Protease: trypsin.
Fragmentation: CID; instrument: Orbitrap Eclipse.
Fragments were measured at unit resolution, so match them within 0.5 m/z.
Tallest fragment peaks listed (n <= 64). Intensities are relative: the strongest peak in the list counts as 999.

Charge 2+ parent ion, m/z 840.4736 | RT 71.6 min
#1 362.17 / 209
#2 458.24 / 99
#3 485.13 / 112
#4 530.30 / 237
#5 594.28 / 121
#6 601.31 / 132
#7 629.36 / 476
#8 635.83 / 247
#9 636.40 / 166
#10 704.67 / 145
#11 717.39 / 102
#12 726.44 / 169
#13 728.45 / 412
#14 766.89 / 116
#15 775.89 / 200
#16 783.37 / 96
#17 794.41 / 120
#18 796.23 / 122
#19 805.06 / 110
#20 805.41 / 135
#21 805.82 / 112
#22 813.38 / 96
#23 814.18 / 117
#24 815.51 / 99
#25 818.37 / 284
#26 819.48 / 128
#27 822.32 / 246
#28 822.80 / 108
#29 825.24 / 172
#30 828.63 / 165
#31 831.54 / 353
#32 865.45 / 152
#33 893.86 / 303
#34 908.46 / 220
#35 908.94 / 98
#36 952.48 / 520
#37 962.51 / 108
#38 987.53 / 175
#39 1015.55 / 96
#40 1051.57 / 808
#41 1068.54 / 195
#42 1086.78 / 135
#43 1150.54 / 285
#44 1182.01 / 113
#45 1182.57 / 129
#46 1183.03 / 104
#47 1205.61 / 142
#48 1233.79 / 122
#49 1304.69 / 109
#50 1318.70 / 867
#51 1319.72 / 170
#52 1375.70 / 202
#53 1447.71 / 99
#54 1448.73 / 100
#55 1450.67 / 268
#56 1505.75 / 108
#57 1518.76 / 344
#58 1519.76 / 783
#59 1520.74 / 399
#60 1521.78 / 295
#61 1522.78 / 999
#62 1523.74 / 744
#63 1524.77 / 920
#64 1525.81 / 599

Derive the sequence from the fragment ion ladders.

The precursor ion (m/z 840.4736, charge 2+) has a neutral mass of 1678.933 Da.

y series, reading in from the C-terminus, initial value water plus a proton (19.018):
y? 594.28: +575.26 = residues left unassigned
y? 794.41: +200.13 = a gap, perhaps A + E, or L/I + S, or T + V
y? 865.45: +71.04 = A
y? 952.48: +87.03 = S
y? 1051.57: +99.09 = V
y? 1150.54: +98.97 = V
y? 1318.70: +168.16 = a gap, perhaps A + P
Remainder from the last y ion to MH+: 361.24 = G with the terminal +304.21

b-ion ladder, read starting at the N-terminus, from a single proton (1.007):
b1 362.17: +361.16 = G with the terminal +304.21
b3 530.30: +168.13 = a gap, perhaps A + P
b4 629.36: +99.06 = V
b5 728.45: +99.09 = V
b6 815.51: +87.06 = S
b8 987.53: +172.02 = a gap, perhaps A + T, or D + G
b9 1086.78: +99.25 = V
b10 1233.79: +147.01 = F
b12 1448.73: +214.94 = a gap, perhaps N + T, or Q + S
b13 1505.75: +57.02 = G
Step from the final b ion to the whole peptide (MH+ - H2O): 156.18 = R

b 987.53 plus y 794.41 differs from the neutral mass plus two protons by 100.99 = T

What the steps support is (+304.21)-G(168.13 Da)VVSATVF(214.94 Da)GR; they leave the rest open.

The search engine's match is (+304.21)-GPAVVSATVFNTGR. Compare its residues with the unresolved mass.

168.13 Da is PA, whose residues add up to 168.090.
214.94 Da is NT, whose residues add up to 215.091.
The whole peptide comes to 1678.933 Da, against 1678.933 measured.

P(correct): 99%
Annotation: 362.17 = b1, 530.30 = b3, 594.28 = y5, 601.31 = a4, 629.36 = b4, 728.45 = b5, 794.41 = y7, 815.51 = b6, 831.54 = p-H2O²⁺, 865.45 = y8, 952.48 = y9, 987.53 = b8, 1051.57 = y10, 1068.54 = b9-H2O, 1086.78 = b9, 1150.54 = y11, 1233.79 = b10, 1318.70 = y13, 1319.72 = y13+i, 1448.73 = b12, 1505.75 = b13